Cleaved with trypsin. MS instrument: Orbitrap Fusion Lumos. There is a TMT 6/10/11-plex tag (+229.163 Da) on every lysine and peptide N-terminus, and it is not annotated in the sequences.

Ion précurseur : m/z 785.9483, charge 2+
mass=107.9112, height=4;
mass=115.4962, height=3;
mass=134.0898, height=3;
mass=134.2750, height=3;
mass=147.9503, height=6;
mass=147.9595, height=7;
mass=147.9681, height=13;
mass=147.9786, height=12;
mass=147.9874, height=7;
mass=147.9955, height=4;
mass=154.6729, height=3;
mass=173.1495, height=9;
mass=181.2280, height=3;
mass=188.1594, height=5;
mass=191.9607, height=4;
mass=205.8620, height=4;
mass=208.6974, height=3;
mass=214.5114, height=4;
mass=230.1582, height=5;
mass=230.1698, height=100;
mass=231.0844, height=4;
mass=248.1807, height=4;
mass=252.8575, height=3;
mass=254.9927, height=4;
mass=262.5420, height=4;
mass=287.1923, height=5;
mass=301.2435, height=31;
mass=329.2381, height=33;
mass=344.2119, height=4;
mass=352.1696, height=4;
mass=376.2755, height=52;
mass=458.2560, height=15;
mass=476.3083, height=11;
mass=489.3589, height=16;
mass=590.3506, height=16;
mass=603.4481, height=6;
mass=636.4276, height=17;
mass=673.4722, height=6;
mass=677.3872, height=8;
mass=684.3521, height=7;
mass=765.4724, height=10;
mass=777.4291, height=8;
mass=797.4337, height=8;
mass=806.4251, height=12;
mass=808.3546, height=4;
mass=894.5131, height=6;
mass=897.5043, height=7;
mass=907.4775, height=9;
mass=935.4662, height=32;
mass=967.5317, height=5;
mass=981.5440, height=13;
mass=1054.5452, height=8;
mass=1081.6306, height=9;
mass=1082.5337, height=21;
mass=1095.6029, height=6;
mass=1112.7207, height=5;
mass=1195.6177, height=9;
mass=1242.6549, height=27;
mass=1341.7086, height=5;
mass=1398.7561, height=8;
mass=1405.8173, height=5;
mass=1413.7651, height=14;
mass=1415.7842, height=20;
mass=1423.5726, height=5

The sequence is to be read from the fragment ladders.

A neutral mass of 1569.882 Da follows from the precursor at m/z 785.9483 with charge 2+.

y series, read from the C-terminus, starting from water plus a proton (19.018):
y1 376.2755: +357.2577 = K(+229.16)
y2 489.3589: +113.0834 = L/I
y3 636.4276: +147.0687 = F
y4 765.4724: +129.0448 = E
y5 894.5131: +129.0407 = E
y6 981.5440: +87.0309 = S
y8 1242.6549: +261.1109 = perhaps F + N (order unknown)
Subtracting the last y ion from MH+: 328.23 = V with the terminal +229.16

b fragments, read from the N-terminus, starting with one proton (1.007):
b1 329.2381: +328.2308 = V with the terminal +229.16
b2 476.3083: +147.0702 = F
b3 590.3506: +114.0423 = N
b4 677.3872: +87.0366 = S
b5 806.4251: +129.0379 = E
b6 935.4662: +129.0411 = E
b7 1082.5337: +147.0675 = F
b8 1195.6177: +113.0840 = L/I
Subtracting water and the last b ion from MH+: 357.26 = K(+229.16)

VFNSEEFLK is the matched peptide, and its calculated mass is 1569.881 Da. The ladders do not distinguish L from I.

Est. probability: 99%
Annotated peaks: tag ion (230.17) | a1 (301.24) | b1 (329.24) | y1 (376.28) | b2 (476.31) | y2 (489.36) | b3 (590.35) | y3 (636.43) | b4 (677.39) | y4 (765.47) | p-NH3²⁺ (777.43) | b5 (806.43) | y5 (894.51) | a6 (907.48) | b6 (935.47) | y6 (981.54) | a7 (1054.55) | b7 (1082.53) | b8 (1195.62) | y8 (1242.65)